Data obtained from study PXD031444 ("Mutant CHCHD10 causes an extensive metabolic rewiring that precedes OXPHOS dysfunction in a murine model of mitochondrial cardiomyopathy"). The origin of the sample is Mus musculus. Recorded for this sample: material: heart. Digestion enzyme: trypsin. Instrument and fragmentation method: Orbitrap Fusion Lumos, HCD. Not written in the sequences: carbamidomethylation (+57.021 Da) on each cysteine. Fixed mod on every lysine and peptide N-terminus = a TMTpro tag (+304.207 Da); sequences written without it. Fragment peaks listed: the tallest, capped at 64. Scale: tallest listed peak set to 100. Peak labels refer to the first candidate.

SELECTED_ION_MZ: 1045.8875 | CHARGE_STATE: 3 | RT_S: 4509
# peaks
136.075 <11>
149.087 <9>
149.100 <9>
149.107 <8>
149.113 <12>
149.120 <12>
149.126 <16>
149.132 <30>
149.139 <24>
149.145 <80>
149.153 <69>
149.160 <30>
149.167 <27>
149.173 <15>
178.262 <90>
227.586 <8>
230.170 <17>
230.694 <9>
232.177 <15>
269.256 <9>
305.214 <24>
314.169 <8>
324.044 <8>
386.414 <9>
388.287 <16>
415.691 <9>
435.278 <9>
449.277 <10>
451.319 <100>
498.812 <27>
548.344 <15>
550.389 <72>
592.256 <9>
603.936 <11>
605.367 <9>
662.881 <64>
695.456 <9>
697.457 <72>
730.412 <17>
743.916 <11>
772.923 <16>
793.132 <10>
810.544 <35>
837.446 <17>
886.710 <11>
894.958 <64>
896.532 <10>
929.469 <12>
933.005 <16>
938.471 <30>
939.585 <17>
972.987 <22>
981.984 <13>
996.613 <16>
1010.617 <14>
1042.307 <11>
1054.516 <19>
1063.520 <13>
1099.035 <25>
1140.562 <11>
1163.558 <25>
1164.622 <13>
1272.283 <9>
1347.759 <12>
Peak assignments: y1 = 451.319 | y2 = 550.389 | y3 = 697.457 | y4 = 810.544 | y5 = 939.585 | y6 = 1010.617 | y9 = 1347.759 | b2^2 = 449.277 | b3 = 996.613 | b3^2 = 498.812 | b4^2 = 548.344 | b5^2 = 605.367 | b6^2 = 662.881 | b8^2 = 772.923 | b9^2 = 837.446 | b10^2 = 894.958 | b11^2 = 938.471 | b12^2 = 981.984 | b13^2 = 1063.520 | b14^2 = 1099.035 | b15^2 = 1163.558 | b11-H2O^2 = 929.469 | b12-H2O^2 = 972.987 | b13-H2O^2 = 1054.516 | internal AEL = 314.169 | imm Y = 136.075 | cleaved tag = 305.214
First choice: CKVVNDYGEDSSYAELFVK, probability 0.99
Elemental formula: C122[13C]21H222N26[15N]6O43S; Mass error: -0.3 ppm; Intensity explained: 53%; Bonds covered: 16 of 18; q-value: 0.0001; Measured neutral mass: 3134.641 Da